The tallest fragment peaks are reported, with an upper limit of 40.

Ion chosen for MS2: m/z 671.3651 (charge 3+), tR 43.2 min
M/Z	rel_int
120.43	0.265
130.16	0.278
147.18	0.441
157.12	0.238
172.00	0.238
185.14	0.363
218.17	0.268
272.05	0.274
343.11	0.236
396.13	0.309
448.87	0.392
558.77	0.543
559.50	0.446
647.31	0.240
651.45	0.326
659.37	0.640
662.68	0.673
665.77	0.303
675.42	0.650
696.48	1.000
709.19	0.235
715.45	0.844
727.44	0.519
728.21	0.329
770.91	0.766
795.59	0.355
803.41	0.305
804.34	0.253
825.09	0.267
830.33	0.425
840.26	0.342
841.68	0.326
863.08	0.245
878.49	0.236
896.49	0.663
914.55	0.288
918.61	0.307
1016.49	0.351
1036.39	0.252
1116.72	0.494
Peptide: RLEPAEVTPTKDPAAAFAK (confidence 0.90)
Modified residues: none | Formula: C90H146N24O28 | Calculated monoisotopic mass: 2011.0738 Da | Precursor mass error: -0.2 ppm | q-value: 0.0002 | Order not fixed by the main ion series: R1-E6, P9-T10, K11-D12, P13-F17
Fragment ions: b6 at 696.48 | b8 at 896.49 | y7 at 675.42 | y11^2 at 558.77 | y11 at 1116.72 | y1 at 147.18 | b8^2 at 448.87 | b7 at 795.59 | y9 at 918.61 | parent-H2O^3 at 665.77 | y1-NH3 at 130.16 | y2 at 218.17 | y17-H2O^2 at 863.08 | b8-H2O at 878.49 | b13-H2O^2 at 709.19

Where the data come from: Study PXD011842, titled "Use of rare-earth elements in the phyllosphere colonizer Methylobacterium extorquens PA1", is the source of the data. The material is from Methylorubrum extorquens PA1. enzyme=trypsin. The spectra come from Orbitrap Fusion, and fragmentation was by HCD. MS2 resolution: low (0.5 m/z tolerance).